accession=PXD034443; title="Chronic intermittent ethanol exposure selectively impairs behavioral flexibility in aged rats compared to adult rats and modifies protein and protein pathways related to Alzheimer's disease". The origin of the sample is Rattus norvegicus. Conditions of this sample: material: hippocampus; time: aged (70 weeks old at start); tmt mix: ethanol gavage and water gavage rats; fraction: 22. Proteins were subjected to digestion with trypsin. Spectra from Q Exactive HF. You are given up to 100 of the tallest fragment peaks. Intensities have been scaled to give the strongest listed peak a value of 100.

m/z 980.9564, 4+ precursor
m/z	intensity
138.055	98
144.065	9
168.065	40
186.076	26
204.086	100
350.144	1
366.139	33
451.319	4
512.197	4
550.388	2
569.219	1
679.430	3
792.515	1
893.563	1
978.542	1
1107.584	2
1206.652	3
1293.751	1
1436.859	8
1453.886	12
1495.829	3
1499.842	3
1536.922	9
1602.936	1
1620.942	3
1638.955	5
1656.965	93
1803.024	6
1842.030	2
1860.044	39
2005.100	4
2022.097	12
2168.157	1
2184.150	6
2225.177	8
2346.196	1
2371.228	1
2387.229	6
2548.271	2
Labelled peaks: 451.319: y(1); 550.388: y(2); 679.430: y(3); 792.515: y(4); 893.563: y(5); 138.055: ox HexNAc fragment; 144.065: ox HexNAc fragment; 168.065: ox HexNAc-2H2O; 186.076: ox HexNAc-H2O; 204.086: ox HexNAc; 366.139: ox HexHexNAc; 512.197: ox HexHexNAcFuc; 1453.886: Y0; 1656.965: Y1; 1803.024: Y1+Fuc; 1860.044: Y2; 2022.097: Y3; 2184.150: Y4; 2346.196: Y5
Candidate peptides:
1. [TMTpro]-ANATIEVK[TMTpro] carrying about 2467 Da of N-glycan of unsettled composition 0.90
Precursor neutral mass: 3919.796 Da